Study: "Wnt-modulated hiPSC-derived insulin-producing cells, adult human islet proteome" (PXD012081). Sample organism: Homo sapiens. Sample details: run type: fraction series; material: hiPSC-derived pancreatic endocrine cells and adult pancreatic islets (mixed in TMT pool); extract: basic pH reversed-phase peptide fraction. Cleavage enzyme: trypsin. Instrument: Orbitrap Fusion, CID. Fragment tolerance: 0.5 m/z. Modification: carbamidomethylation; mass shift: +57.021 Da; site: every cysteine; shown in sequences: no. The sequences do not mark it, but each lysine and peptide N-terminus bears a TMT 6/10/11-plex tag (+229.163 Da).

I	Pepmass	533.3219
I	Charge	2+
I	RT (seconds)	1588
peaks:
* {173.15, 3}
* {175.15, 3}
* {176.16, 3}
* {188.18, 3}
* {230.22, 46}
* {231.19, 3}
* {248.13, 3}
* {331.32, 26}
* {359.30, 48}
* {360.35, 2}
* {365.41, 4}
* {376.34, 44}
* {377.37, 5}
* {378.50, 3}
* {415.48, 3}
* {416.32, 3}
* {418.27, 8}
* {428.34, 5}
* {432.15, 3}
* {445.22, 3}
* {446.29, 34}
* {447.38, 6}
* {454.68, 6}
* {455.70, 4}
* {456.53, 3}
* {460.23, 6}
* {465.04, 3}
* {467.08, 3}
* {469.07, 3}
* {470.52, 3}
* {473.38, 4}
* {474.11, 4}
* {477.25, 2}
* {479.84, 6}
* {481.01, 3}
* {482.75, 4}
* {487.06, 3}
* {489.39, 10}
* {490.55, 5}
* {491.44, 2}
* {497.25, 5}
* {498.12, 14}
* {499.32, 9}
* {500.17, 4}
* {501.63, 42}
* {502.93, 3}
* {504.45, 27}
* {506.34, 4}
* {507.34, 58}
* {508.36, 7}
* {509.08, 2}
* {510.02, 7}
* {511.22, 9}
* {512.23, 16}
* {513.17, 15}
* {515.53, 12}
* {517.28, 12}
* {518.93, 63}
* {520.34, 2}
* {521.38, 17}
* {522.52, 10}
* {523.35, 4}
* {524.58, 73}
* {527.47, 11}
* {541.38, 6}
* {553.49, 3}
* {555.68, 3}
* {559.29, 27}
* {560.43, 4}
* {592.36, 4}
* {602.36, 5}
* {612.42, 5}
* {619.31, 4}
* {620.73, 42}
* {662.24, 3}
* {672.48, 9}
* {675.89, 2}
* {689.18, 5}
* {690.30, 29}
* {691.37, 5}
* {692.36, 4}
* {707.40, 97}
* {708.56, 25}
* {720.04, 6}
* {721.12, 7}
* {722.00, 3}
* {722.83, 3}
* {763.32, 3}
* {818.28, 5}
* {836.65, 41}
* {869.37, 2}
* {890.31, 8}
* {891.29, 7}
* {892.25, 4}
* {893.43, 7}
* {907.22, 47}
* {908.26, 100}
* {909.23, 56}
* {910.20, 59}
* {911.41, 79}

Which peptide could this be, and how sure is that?
FSRSALR
ID confidence: 0.90

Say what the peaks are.
707.40 b4+ | 524.58 prec-H2O++ | 359.30 y3+ | 446.29 y4+ | 690.30 b4-NH3+ | 708.56 b4+ isotope | 672.48 y6-NH3+ | 447.38 y4+ isotope | 691.37 b4-NH3+ isotope | 428.34 y4-H2O+ | 592.36 a3+ | 175.15 y1+ | 360.35 y3+ isotope

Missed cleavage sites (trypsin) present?
Missed sites: 1, after R3.

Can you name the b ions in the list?
b4.